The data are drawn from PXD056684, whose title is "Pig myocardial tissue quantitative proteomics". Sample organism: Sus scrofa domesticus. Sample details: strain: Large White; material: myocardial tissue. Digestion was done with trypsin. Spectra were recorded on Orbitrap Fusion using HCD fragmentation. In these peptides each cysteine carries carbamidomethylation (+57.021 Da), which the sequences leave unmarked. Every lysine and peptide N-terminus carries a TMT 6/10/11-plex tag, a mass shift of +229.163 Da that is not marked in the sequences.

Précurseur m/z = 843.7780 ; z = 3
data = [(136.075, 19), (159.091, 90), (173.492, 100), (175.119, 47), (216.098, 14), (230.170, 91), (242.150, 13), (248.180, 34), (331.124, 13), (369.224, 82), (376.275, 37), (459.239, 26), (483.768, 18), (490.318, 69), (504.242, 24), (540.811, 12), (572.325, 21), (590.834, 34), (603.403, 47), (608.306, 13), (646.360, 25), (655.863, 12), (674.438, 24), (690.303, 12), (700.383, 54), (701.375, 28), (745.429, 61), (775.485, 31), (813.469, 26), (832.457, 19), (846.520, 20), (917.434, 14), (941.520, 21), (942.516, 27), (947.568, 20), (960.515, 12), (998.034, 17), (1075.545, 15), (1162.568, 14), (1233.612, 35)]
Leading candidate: IDSTVSQDSAWYTATAINK (confident)
Explained intensity: 53%
Backbone bonds with an ion: 14 of 18
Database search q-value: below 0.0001
Order taken from the database: I1-T4, W11-Y12
Identified fragments:
230.17  whole tag
159.09  imm W
490.32  y2+
745.43  b5+
603.40  y3+
376.28  y1+
1233.61  b10+
775.49  y5+
942.52  b7-H2O+
646.36  b4+
674.44  y4+
846.52  y6+
947.57  y7+
832.46  b6+
136.08  imm Y
1075.55  b8+
216.10  int SQ
1162.57  b9+
331.12  int SQD
960.52  b7+
Probably mixed in: NDLQLQVQAEQDNLADAEER (3+), giving y1+ 175.12, b2+ 459.24, y4+ 504.24, b3+ 572.33, y6+ 690.30, b4+ 700.38, b5+ 813.47, y8+ 917.43, b6+ 941.52